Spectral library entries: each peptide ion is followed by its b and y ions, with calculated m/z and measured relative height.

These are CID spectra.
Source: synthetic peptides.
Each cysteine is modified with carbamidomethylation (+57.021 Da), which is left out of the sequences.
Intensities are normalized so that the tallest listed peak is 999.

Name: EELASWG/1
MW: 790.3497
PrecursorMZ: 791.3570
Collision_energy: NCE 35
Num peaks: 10
259.09 20 b_2
262.12 30 y_2
349.15 70 y_3
372.18 80 b_3
420.19 70 y_4
443.21 130 b_4
530.25 310 b_5
533.27 130 y_5
662.31 20 y_6
716.33 999 b_6

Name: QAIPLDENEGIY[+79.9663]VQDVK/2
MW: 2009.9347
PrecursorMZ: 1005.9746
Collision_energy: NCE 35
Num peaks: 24
313.19 40 b_3
361.21 20 y_3
489.27 40 y_4
523.32 10 b_5
588.34 60 y_5
638.35 20 b_6
744.82 20 y_12 2+
767.39 10 b_7
831.36 290 y_6
849.88 999 y_14 2+
881.44 10 b_8
906.43 250 y_15 2+
941.95 130 y_16 2+
944.45 50 y_7
1067.50 10 b_10
1130.51 40 y_9
1180.58 40 b_11
1244.56 80 y_10
1373.60 50 y_11
1488.63 70 y_12
1522.68 20 b_13
1601.71 20 y_13
1698.76 210 y_14
1765.77 20 b_15

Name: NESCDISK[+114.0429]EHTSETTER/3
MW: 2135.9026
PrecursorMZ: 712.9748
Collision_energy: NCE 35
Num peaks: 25
244.09 90 b_2
331.12 20 b_3
405.21 20 y_3
480.72 40 y_8 2+
491.16 10 b_4
506.26 50 y_4
545.24 50 y_9 2+
589.24 20 b_9 2+
606.18 40 b_5
635.30 50 y_5
657.77 60 b_10 2+
666.31 150 y_10 2+
719.27 10 b_6
722.33 60 y_6
766.37 240 y_12 2+
806.30 10 b_7
816.33 10 b_13 2+
823.38 90 y_7
823.88 360 y_13 2+
903.90 619 y_14 2+
947.42 999 y_15 2+
960.44 60 y_8
981.90 20 b_16 2+
1011.94 50 y_16 2+
1089.48 30 y_9

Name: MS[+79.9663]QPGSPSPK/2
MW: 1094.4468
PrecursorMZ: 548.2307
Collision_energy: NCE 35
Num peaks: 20
244.17 70 y_2
258.14 10 y_5 2+
299.05 90 b_2
331.20 30 y_3
335.18 30 y_7 2+
399.21 40 y_8 2+
427.10 200 b_3
428.25 310 y_4
482.71 30 y_9 2+
515.28 430 y_5
524.16 60 b_4
572.30 50 y_6
581.18 40 b_5
668.21 60 b_6
669.36 999 y_7
765.26 10 b_7
797.42 110 y_8
852.30 70 b_8
949.35 20 b_9
964.41 30 y_9